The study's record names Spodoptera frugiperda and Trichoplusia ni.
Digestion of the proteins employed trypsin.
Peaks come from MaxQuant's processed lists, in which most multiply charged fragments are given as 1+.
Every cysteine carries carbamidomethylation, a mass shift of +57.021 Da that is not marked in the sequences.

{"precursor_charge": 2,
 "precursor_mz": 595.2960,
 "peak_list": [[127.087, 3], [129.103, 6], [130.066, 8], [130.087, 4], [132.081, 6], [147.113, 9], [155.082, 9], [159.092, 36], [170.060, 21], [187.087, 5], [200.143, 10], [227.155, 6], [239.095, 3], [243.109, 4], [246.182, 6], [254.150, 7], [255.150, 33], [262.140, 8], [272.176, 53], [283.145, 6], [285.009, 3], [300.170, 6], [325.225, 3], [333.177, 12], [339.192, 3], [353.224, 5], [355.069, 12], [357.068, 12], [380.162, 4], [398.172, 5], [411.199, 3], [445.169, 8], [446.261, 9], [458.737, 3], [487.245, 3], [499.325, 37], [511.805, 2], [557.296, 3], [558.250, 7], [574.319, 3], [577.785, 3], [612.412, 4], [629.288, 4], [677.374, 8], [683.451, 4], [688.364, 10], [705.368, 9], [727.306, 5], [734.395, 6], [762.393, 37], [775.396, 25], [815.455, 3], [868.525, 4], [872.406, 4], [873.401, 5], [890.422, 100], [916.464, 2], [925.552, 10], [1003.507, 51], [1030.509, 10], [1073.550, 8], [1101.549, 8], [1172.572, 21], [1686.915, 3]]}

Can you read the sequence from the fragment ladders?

The precursor m/z of 595.2960 at charge 2+ translates to a neutral mass of 1188.577 Da.

y series from the C-terminal end, starting value H2O + H+ (19.018):
y1 147.113: +128.095 = K
y2 262.140: +115.027 = D
y3 333.177: +71.037 = A
y4 446.261: +113.084 = L/I
y5 574.319: +128.058 = Q
y6 688.364: +114.045 = N
y7 775.396: +87.032 = S
y8 890.422: +115.026 = D
y9 1003.507: +113.085 = L/I
Spacing between the final y ion and MH+: 186.08 = W

matched_peptide = WLDSNQLADK; calculated_mass = 1188.578 Da. Note that the steps do not separate L from I.

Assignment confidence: almost certain, 99%
Peak labels: y8 at 890.422 | a2 at 272.176 | y9 at 1003.507 | imm W at 159.092 | y7 at 775.396 | y3 at 333.177 | y6 at 688.364 | y4 at 446.261 | y1 at 147.113 | internal-DSNQ at 445.169 | y2 at 262.140 | y1-H2O at 129.103 | b2 at 300.170 | y8-NH3 at 873.401 | b6-NH3 at 727.306 | y1-NH3 at 130.087 | internal-NQ at 243.109 | y8-H2O at 872.406 | y5-NH3 at 557.296 | y5 at 574.319